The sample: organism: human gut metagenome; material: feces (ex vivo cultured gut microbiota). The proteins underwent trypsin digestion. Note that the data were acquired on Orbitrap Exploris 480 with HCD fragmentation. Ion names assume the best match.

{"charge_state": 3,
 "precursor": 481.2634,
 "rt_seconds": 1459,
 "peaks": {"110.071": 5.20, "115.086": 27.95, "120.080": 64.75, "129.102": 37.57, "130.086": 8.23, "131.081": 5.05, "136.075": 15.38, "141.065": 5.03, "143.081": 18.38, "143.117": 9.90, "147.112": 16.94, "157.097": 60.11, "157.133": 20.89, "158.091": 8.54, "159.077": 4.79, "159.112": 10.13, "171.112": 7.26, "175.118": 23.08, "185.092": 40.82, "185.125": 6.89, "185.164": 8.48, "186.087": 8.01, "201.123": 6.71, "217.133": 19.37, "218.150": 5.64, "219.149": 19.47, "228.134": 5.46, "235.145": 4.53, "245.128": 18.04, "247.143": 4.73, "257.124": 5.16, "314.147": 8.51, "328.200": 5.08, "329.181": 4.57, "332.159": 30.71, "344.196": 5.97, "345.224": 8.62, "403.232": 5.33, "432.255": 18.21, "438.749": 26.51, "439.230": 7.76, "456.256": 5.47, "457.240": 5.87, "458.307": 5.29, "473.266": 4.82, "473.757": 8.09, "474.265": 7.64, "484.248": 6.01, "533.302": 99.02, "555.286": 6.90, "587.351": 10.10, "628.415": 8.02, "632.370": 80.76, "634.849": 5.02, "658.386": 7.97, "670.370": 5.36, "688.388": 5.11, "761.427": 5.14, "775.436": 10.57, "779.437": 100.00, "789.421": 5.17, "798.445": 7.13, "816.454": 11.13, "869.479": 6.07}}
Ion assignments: {"y1 +K": 147.112, "y2 +A": 218.150, "y4 +QQ": 474.265, "y5 +L": 587.351, "y6 +A": 658.386, "y8 +GT": 816.454, "b2 +AA": 143.081, "b4 +GG": 257.124, "b6 +LN": 484.248, "b7 +A": 555.286, "y1-H2O": 129.102, "y1-NH3": 130.086, "y2-NH3": 201.123, "y3-NH3": 329.181, "y4-H2O": 456.256, "y4-NH3": 457.240, "y8-H2O": 798.445, "y9-H2O": 869.479, "a2": 115.086}
Best candidate: AAGGLNAAGTALQQAK 99%
Mods: none | Matched intensity: 20% | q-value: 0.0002 | Measured neutral mass: 1440.768 Da